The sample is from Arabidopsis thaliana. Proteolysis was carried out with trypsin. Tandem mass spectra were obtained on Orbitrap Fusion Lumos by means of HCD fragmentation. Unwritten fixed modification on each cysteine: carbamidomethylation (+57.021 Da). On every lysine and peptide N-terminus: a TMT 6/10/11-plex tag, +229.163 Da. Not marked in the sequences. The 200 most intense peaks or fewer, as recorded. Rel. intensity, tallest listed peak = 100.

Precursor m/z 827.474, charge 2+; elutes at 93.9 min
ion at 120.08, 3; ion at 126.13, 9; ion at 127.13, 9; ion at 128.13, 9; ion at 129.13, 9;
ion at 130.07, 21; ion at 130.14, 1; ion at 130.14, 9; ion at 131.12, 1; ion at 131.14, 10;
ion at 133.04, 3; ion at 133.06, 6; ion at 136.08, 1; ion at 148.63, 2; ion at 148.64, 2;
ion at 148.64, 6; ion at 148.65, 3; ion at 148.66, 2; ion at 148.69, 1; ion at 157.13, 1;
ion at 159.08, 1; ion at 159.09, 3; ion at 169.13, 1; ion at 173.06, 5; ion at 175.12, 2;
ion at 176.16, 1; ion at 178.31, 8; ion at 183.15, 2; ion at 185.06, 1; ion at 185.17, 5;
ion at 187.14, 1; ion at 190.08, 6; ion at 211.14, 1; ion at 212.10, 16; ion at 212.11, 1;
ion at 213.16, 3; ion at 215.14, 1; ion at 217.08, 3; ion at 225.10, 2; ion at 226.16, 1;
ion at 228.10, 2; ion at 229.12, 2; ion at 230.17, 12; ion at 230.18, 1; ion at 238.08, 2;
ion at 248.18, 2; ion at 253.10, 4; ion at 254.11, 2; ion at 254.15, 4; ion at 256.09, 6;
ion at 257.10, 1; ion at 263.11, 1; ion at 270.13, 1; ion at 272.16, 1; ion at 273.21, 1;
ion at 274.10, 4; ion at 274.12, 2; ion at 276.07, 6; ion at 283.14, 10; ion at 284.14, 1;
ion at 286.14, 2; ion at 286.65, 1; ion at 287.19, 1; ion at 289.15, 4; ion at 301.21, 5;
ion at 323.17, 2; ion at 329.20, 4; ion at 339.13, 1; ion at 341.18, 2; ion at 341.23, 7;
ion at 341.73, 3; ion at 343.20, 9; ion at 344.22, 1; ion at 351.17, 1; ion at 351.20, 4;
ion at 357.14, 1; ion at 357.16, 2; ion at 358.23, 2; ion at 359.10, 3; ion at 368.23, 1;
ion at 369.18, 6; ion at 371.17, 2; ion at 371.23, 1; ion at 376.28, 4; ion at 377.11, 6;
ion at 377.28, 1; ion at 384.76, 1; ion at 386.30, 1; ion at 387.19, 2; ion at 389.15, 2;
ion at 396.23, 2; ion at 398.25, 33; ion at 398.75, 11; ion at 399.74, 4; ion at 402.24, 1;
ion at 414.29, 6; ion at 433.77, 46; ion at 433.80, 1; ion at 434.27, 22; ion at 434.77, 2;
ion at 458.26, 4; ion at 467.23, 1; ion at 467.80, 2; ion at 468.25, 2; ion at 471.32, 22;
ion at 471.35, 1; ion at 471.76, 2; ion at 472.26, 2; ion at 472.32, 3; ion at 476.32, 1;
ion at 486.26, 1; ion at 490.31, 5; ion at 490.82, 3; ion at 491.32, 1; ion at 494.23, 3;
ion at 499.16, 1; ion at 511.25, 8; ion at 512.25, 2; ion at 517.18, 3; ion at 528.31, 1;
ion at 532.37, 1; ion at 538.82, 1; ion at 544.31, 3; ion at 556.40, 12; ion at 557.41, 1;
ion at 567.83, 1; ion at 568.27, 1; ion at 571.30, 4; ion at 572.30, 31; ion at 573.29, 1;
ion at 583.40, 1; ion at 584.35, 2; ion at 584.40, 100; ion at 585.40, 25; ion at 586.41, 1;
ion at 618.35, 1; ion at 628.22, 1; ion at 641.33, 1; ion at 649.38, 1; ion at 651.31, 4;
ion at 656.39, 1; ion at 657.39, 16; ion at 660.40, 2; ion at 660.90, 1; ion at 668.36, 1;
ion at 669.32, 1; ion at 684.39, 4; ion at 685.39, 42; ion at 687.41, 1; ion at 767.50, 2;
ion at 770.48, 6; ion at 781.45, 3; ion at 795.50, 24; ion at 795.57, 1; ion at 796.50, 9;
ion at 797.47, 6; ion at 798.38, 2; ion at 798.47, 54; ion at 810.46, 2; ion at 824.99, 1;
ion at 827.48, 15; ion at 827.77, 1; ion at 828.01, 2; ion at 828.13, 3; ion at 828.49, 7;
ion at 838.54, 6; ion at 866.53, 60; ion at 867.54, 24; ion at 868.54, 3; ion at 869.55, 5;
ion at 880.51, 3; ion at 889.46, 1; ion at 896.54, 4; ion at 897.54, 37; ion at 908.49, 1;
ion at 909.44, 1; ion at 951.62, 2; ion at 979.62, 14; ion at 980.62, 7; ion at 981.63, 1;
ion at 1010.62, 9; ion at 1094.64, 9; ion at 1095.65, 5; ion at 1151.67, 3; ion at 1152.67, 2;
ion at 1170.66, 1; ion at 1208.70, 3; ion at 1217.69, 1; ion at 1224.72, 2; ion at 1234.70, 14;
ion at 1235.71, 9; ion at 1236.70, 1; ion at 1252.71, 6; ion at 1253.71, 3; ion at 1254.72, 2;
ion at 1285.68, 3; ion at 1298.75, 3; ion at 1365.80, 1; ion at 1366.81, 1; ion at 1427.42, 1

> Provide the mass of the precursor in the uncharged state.
1652.933 Da, where the mass equals 2 times (m/z − 1.00728).

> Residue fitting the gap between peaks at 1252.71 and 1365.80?
Difference 113.09, in line with leucine or isoleucine (L/I) (residue mass 113.08).

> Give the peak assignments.
133.06 y1 +N, 190.08 y2 +G, 289.15 y3 +V, 402.24 y4 +L, 301.21 b1 +A, 414.29 b2 +L, 471.32 b3 +G, 584.40 b4 +L, 795.50 b6 +PN, 866.53 b7 +A, 979.62 b8 +I, 1094.64 b9 +D, 1151.67 b10 +G, 1252.71 b11 +T, 1365.80 b12 +L, 173.06 y2-NH3, 486.26 y5-NH3, 1234.70 b11-H2O, 273.21 a1, 386.30 a2, 556.40 a4, 767.50 a6, 838.54 a7, 951.62 a8, 1224.72 a11, 827.48 precursor^2, 254.15 GTL-H2O internal, 256.09 DGT-H2O internal, 272.16 GTL internal, 274.10 DGT internal, 283.14 PNA internal, 286.14 IDG internal, 371.23 GTLV internal, 387.19 IDGT internal, 396.23 LPNA internal, 511.25 PNAID internal, 568.27 PNAIDG internal, 230.17 tag ion, 126.13 tag reporter, 127.13 tag reporter, 128.13 tag reporter, 129.13 tag reporter, 130.14 tag reporter, 130.14 tag reporter, 131.14 tag reporter, 257.10 DGT-H2O internal 13C, 284.14 PNA internal 13C, 512.25 PNAID internal 13C, 557.41 a4 13C, 585.40 b4 13C, 586.41 b4 13C2, 796.50 b6 13C, 867.54 b7 13C, 868.54 b7 13C2, 980.62 b8 13C, 981.63 b8 13C2, 1095.65 b9 13C, 1152.67 b10 13C, 1235.71 b11-H2O 13C, 1236.70 b11-H2O 13C2, 1253.71 b11 13C, 1254.72 b11 13C2

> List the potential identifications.
ALGLPNAIDGTLVGN [confident]

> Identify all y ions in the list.
y1, y2, y3 and y4.

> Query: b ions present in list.
b1, b2, b3, b4, b6, b7, b8, b9, b10, b11 and b12.

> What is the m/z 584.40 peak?
Ion: b4. m/z: 584.40. Corresponds to the first 4 residues (ALGL), charge 1+.

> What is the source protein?
Thiamine thiazole synthase, chloroplastic (THI1, Q38814), residues 317 to 331; it is shared, with other genes numbering 1.